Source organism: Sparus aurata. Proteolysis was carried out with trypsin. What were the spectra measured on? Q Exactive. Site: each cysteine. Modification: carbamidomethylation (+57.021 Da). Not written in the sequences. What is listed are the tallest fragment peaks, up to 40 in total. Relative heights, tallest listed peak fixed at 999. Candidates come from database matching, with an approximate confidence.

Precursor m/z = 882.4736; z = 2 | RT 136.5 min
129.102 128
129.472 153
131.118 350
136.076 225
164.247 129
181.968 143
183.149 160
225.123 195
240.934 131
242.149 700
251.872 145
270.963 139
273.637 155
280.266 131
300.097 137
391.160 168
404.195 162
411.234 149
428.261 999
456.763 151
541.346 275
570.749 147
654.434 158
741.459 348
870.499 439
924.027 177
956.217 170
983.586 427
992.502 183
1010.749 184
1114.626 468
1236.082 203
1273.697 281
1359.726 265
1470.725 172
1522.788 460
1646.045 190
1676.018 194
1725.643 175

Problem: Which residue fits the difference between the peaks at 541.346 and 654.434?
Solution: The step is 113.088; leucine or isoleucine (L/I) has residue mass 113.084 and matches it.

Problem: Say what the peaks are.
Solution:
428.261 y4+
541.346 y5+ +L
654.434 y6+ +L
741.459 y7+ +S
870.499 y8+ +E
983.586 y9+ +L
1114.626 y10+ +M
1359.726 y13+ +SSA
1522.788 y14+ +Y
242.149 b2+ +IQ
411.234 y4-NH3+
225.123 b2-NH3+
136.076 immonium Y

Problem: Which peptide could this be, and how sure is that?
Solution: IQYSSAMLESLLPGVR (confidence 99%)